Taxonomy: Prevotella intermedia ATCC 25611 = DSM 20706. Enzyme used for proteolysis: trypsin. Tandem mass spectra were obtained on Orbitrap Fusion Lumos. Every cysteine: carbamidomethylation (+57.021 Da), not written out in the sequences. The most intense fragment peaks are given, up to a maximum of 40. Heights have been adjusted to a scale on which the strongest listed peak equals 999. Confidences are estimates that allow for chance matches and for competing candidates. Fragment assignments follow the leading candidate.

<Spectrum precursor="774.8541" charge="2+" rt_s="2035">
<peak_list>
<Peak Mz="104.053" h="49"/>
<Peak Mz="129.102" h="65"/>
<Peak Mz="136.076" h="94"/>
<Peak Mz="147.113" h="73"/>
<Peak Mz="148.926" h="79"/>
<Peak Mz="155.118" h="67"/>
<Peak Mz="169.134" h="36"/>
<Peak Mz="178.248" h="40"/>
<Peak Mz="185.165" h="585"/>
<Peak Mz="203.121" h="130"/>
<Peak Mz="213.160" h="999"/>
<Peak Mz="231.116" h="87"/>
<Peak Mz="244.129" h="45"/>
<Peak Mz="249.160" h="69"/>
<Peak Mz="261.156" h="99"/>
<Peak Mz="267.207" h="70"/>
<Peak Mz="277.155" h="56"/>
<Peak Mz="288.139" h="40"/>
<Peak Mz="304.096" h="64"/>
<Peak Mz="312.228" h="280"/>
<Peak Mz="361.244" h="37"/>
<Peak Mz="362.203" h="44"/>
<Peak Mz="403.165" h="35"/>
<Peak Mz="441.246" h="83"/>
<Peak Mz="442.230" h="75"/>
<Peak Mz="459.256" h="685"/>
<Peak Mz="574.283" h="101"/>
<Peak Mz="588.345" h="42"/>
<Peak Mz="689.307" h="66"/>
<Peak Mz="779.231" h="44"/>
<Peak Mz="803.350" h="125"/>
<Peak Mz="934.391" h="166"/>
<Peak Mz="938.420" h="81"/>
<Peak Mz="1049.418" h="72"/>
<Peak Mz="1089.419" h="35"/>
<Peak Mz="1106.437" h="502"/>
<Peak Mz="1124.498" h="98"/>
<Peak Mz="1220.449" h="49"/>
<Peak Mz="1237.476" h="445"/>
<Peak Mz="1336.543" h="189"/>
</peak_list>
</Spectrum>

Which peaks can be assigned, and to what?
ion	m/z
y1 +K	147.113
y2 +N	261.156
y3 +T	362.203
y4 +P	459.256
y5 +D	574.283
y6 +D	689.307
y7 +N	803.350
y8 +M	934.391
y9 +D	1049.418
y10 +G	1106.437
y11 +M	1237.476
y12 +V	1336.543
b2 +VL	213.160
b3 +V	312.228
y1-H2O	129.102
y2-NH3	244.129
y4-H2O	441.246
y4-NH3	442.230
y10-NH3	1089.419
y11-NH3	1220.449
a2	185.165
internal-VM-CO	203.121
internal-VM	231.116
internal-VMG	288.139
internal-MGD	304.096
internal-VMGD	403.165
Imm-M	104.053

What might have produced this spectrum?
VLVMGDMNDDPTNK
Chance of being right: 0.99
Alternative assignments: none close